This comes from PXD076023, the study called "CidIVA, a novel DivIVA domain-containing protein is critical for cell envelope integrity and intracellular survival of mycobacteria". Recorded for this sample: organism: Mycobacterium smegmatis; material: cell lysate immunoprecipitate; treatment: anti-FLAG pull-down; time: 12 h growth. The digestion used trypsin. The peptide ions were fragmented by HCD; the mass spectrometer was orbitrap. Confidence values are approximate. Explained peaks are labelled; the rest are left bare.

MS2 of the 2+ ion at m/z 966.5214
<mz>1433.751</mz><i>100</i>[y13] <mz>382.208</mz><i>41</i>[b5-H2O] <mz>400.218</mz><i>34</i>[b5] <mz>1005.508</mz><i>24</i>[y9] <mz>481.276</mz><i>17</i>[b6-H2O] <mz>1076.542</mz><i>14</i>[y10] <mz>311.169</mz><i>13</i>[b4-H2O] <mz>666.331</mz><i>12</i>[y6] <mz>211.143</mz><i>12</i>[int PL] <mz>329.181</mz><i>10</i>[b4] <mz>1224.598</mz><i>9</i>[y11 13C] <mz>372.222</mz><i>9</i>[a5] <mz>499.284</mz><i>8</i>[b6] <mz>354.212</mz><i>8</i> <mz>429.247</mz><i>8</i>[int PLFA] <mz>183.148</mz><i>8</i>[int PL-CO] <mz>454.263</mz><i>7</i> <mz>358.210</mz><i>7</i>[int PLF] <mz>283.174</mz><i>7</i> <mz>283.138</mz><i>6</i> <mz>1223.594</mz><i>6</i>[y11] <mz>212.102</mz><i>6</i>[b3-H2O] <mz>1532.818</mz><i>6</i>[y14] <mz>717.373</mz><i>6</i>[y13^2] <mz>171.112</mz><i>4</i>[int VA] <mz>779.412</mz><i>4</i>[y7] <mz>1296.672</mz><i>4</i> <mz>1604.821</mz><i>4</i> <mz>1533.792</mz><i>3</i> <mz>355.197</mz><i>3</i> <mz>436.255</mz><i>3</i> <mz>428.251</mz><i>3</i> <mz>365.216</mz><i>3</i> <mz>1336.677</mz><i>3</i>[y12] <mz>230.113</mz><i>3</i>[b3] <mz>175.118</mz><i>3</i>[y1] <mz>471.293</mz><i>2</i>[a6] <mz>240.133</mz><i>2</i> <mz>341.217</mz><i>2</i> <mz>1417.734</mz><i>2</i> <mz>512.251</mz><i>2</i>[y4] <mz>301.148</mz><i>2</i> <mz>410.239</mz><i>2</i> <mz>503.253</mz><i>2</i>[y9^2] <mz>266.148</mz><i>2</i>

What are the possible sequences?
1. AGTVAVPLFAPELPGHAER (confidence 0.99)